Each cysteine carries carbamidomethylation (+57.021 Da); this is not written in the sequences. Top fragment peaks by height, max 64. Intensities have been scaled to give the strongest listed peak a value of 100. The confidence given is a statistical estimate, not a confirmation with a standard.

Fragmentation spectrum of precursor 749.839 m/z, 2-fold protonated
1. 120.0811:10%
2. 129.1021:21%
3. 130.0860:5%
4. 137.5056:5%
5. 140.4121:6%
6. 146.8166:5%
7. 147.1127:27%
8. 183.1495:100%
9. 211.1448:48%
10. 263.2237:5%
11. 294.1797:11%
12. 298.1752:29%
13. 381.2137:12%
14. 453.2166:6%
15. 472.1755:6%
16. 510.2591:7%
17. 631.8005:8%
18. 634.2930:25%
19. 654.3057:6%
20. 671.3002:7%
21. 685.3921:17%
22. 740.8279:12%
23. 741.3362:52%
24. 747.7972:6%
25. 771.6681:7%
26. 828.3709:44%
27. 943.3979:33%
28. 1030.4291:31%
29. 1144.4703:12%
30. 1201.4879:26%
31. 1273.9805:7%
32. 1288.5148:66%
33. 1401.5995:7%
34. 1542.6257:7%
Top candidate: PLSGNSN[+0.9840]SSGSESFK
P(correct): 99%
Modified residues: deamidation on N7 | Share of listed intensity explained: 84% | Backbone bonds with an ion: 13 of 14 | From protein: Protein SCAF11 (SCAF11, Q99590) | Taxon: Homo sapiens | Observed mass: 1497.663 Da
Interpreted peaks:
a2: 183.15
y13: 1288.51
y7: 741.34
b2: 211.14
y8: 828.37
y9: 943.40
y10: 1030.43
b3: 298.18
y1: 147.11
y12: 1201.49
y1-H2O: 129.10
y3: 381.21
precursor-H2O++: 740.83
y11: 1144.47
y2: 294.18
F immonium: 120.08
y14: 1401.60
b7: 671.30
y4: 510.26
y6: 654.31
y1-NH3: 130.09

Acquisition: The biological material was derived from Homo sapiens. Experimental condition: material: colorectal tissue, microdissected cells (FFPE); clinical group: adenoma. Proteins were cut into peptides with trypsin. The technique used to fragment the peptides was HCD.